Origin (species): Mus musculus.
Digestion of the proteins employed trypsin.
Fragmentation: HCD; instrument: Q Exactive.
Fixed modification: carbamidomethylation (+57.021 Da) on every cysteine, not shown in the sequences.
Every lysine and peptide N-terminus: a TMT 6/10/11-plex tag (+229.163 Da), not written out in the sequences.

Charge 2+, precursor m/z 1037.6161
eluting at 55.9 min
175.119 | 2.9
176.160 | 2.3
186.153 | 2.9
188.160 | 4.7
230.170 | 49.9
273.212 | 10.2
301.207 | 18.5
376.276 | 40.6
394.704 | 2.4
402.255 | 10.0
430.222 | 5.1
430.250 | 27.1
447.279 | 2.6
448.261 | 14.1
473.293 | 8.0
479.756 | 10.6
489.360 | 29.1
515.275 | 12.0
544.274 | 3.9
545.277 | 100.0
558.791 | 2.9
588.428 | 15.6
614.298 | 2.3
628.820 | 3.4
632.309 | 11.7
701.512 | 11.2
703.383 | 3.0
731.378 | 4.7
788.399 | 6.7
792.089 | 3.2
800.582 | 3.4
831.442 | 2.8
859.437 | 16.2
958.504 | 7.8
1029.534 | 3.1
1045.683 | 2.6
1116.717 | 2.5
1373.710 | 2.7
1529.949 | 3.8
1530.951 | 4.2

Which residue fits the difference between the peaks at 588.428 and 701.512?
Gap 113.084: leucine or isoleucine (L/I), residue mass 113.084.

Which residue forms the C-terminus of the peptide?
Lysine, i.e. K.

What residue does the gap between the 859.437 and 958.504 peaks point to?
The gap comes to 99.067. The residue that fits is valine (V), residue mass 99.068.

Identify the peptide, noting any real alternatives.
* AEN(+0.98)SVGAVASSAVLVIK (confidence 99%)

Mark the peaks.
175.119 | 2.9 [unassigned]
176.160 | 2.3 [unassigned]
186.153 | 2.9 [unassigned]
188.160 | 4.7 [unassigned]
230.170 | 49.9 [tag ion]
273.212 | 10.2 [a1]
301.207 | 18.5 [b1]
376.276 | 40.6 [y1]
394.704 | 2.4 [unassigned]
402.255 | 10.0 [a2]
430.222 | 5.1 [unassigned]
430.250 | 27.1 [b2]
447.279 | 2.6 [unassigned]
448.261 | 14.1 [unassigned]
473.293 | 8.0 [unassigned]
479.756 | 10.6 [unassigned]
489.360 | 29.1 [y2]
515.275 | 12.0 [unassigned]
544.274 | 3.9 [unassigned]
545.277 | 100.0 [b3]
558.791 | 2.9 [unassigned]
588.428 | 15.6 [y3]
614.298 | 2.3 [b4-H2O]
628.820 | 3.4 [unassigned]
632.309 | 11.7 [b4]
701.512 | 11.2 [y4]
703.383 | 3.0 [a5]
731.378 | 4.7 [b5]
788.399 | 6.7 [b6]
792.089 | 3.2 [unassigned]
800.582 | 3.4 [y5]
831.442 | 2.8 [a7]
859.437 | 16.2 [b7]
958.504 | 7.8 [b8]
1029.534 | 3.1 [b9]
1045.683 | 2.6 [y8]
1116.717 | 2.5 [y9]
1373.710 | 2.7 [b13]
1529.949 | 3.8 [y14]
1530.951 | 4.2 [y14 M+1]

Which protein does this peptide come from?
Titin (Ttn, A2ASS6), residues 7982 to 7998.

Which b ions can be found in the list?
b1, b2, b3, b4, b5, b6, b7, b8, b9 and b13.

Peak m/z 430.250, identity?
m/z 430.250 is labelled b2, which refers to the first 2 residues (AE), charge 1+.

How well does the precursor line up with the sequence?
Theoretical m/z 1037.6116; mass error +4.3 ppm.